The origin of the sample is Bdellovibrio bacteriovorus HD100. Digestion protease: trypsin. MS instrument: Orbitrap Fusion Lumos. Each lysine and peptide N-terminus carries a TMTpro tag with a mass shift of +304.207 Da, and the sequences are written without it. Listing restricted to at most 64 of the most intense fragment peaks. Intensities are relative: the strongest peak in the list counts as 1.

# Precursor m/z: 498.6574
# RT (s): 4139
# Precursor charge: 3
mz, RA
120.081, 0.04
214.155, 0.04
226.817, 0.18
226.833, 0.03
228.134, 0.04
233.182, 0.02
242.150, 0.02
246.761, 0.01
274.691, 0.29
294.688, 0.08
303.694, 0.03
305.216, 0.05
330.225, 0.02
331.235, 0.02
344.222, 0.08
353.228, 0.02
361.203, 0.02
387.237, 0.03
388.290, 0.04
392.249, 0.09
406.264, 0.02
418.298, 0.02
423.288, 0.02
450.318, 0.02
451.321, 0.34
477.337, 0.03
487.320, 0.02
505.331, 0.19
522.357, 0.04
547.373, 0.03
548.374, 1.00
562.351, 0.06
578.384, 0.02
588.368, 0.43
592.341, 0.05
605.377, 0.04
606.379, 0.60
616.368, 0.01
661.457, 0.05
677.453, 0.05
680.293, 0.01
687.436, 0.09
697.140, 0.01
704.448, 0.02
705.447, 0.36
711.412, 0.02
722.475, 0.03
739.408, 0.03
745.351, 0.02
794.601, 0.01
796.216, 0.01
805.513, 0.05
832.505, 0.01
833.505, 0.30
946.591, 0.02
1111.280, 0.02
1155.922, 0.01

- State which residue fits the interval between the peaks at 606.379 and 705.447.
  The observed gap, 99.068, agrees with the residue mass of valine (V), 99.068.

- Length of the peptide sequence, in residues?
  It contains 8 residues.

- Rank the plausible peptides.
  SITVQLPK
Est. probability: 99%

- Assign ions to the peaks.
  y1+ (451.321); y2+ (548.374); y2++ (274.691); y3+ (661.457); y3++ (331.235); b1+ (392.249); b2+ (505.331); b3+ (606.379); b4+ (705.447); b5+ (833.505); b6+ (946.591); b2-H2O+ (487.320); b3-H2O+ (588.368); b4-H2O+ (687.436); a2+ (477.337); a3+ (578.384); a4+ (677.453); a5+ (805.513); int(QL-CO) (214.155); int(VQ) (228.134); int(QL) (242.150); intact tag (305.216)

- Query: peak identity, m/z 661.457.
  The ion observed at m/z 661.457 is y3+. It represents the last 3 residues (LPK), charge 1+.